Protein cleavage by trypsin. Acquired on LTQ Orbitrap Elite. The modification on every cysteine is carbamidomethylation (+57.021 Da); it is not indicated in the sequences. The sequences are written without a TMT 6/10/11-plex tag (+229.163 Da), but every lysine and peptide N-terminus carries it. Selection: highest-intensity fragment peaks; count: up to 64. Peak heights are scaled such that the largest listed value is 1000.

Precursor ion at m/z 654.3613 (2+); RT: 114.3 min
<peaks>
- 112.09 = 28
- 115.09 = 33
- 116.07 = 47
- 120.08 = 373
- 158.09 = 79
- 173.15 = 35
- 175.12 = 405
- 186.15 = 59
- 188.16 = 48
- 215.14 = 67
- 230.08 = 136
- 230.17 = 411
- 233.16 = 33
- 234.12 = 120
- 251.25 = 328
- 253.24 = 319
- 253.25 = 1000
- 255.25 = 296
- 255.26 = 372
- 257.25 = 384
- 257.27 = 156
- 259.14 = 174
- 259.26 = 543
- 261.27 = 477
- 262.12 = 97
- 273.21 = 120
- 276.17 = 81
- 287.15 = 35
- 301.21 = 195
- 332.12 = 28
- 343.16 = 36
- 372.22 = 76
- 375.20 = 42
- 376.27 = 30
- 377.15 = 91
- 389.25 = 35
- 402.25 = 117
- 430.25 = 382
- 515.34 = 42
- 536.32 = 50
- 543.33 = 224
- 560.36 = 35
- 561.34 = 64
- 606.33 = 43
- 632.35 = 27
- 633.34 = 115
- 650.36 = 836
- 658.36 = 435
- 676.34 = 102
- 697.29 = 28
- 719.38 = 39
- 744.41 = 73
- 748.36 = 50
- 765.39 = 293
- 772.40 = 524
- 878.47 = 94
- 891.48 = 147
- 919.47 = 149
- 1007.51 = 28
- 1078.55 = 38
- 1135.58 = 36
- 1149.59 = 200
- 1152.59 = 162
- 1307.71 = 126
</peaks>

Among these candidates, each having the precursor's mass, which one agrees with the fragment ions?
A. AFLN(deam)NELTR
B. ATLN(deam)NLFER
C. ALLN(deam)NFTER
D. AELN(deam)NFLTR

AELN(deam)NFLTR, labeled D. b and y ions matched to peaks: 6 for A, 6 for B, 3 for C and 14 for D.

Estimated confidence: 0.99
Annotation: 112.09 R-NH3 immonium; 120.08 F immonium; 158.09 y1-NH3+; 175.12 y1+; 215.14 int(LT); 230.08 int(N(deam)N); 230.17 intact tag; 234.12 int(NF-CO); 259.14 y2-NH3+; 262.12 int(NF); 273.21 a1+; 276.17 y2+; 301.21 b1+; 343.16 int(LN(deam)N); 372.22 y3-NH3+; 375.20 int(NFL); 377.15 int(N(deam)NF); 389.25 y3+; 402.25 a2+; 430.25 b2+; 515.34 a3+; 536.32 y4+; 543.33 b3+; 632.35 y5-H2O+; 633.34 y5-NH3+; 650.36 y5+; 658.36 b4+; 744.41 a5+; 748.36 y6-NH3+; 765.39 y6+; 772.40 b5+; 878.47 y7+; 891.48 a6+; 919.47 b6+; 1007.51 y8+; 1307.71 precursor+